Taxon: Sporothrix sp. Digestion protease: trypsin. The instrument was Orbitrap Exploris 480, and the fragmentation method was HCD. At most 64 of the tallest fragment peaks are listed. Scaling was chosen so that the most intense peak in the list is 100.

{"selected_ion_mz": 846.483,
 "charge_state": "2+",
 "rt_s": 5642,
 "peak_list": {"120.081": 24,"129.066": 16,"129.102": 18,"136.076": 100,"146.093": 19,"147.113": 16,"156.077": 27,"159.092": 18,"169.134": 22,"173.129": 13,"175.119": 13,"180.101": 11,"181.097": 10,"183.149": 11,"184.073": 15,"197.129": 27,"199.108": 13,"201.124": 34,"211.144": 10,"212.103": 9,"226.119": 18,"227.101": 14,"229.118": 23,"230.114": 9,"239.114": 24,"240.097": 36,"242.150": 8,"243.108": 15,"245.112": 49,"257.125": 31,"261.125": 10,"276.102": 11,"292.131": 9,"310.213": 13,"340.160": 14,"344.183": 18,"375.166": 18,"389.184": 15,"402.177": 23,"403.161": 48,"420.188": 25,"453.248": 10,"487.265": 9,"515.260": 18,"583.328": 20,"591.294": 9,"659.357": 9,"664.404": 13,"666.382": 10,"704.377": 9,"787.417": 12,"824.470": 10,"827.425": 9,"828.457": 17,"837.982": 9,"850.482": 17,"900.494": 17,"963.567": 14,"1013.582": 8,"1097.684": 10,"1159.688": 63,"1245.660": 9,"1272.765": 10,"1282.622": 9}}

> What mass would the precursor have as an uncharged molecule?
Mass (neutral) 1690.951 Da, computed as (m/z − 1.00728) × 2.

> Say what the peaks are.
147.113: y1
664.404: y5
850.482: y6
963.567: y7
1159.688: y9
1272.765: y10
257.125: b2
420.188: b3
129.102: y1-H2O
239.114: b2-H2O
240.097: b2-NH3
402.177: b3-H2O
403.161: b3-NH3
515.260: b4-H2O
824.470: b7-H2O
169.134: internal-PV-CO
183.149: internal-LP-CO
197.129: internal-PV
211.144: internal-LP
242.150: internal-QL
292.131: internal-QY
310.213: internal-LPV
591.294: internal-LWYQ
659.357: internal-PVLWY
787.417: internal-PVLWYQ
136.076: Y immonium
159.092: W immonium

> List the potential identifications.
#1 QQYLPVLWYQLIK [very high]

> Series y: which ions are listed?
y1, y5, y6, y7, y9 and y10.

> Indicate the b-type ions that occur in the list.
b2 and b3.